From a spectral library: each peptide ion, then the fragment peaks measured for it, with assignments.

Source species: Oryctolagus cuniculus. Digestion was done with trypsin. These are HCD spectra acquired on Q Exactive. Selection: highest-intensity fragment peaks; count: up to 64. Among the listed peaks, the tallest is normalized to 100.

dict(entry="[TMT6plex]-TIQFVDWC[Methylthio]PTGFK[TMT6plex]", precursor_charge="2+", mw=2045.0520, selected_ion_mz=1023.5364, moz=[103.721,107.983,109.203,109.833,110.382,137.896,159.092,173.150,175.156,186.153,188.160,199.913,217.370,218.986,230.170,242.149,287.192,303.223,313.207,331.218,376.276,401.523,416.307,426.288,444.301,523.345,544.366,572.360,580.365,681.414,691.433,719.428,778.467,790.114,791.504,818.495,878.834,927.463,933.524,935.519,1031.467,1111.545,1113.549,1119.599,1228.569,1241.569,1268.593,1394.422,1891.923,1957.714], intensity=[4,4,4,4,4,4,11,19,8,8,7,4,5,6,100,7,9,17,9,89,34,5,23,5,41,16,7,52,33,9,16,32,61,6,5,14,5,15,58,6,6,6,21,6,8,5,14,8,6,6], ann=["","","","","","","Imm-W","","","","","","","","cleaved tag","internal IQ","","a1","","b1","y1","","a2","b2-H2O","b2","y2","a3","b3","y3","y4","a4","b4","y5","","","b5","","y6","b6","","","","y7","b7","y8","","b8","","",""])
Confidence: firm